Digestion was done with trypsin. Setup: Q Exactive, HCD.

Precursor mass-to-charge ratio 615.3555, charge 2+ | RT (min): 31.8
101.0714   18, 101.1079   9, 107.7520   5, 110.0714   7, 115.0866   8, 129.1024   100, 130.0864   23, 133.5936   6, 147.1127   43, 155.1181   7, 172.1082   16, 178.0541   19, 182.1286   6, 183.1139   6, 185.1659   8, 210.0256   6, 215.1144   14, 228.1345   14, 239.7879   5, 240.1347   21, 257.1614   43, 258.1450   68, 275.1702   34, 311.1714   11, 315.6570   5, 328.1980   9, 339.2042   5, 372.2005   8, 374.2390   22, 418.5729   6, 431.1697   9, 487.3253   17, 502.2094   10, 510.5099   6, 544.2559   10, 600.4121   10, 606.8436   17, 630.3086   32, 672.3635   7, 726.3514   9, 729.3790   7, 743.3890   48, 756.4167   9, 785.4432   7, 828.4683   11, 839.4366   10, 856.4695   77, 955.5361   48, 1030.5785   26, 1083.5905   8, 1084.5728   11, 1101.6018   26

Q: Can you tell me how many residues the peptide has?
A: 11 residues long.

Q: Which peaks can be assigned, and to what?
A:
101.0714  immonium Q
101.1079  a1
129.1024  y1-H2O
130.0864  y1-NH3
147.1127  y1
182.1286  b2-H2O
183.1139  b2-NH3
228.1345  int VQ
240.1347  b3-NH3
257.1614  b3
258.1450  y2-NH3
275.1702  y2
315.6570  b6++
372.2005  b7++
374.2390  y3
431.1697  int GC(+57.02)NV
487.3253  y4
600.4121  y5
606.8436  precursor-NH3++
630.3086  b6
726.3514  b7-NH3
743.3890  b7
839.4366  b8-NH3
856.4695  b8
955.5361  b9
1030.5785  y9
1083.5905  b10
1084.5728  y10-NH3
1101.6018  y10

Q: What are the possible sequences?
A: KAGC(+57.02)NVLLVQK - 99%

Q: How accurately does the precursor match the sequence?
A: +0.2 ppm, based on a calculated m/z of 615.3554.

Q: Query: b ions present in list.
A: b3, b6, b7, b8, b9 and b10.

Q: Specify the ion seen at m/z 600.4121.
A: The annotation at m/z 600.4121 is y5, which stands for the last 5 residues (LLVQK), charge 1+.

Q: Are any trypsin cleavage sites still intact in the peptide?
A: Missed sites: 1, after K1.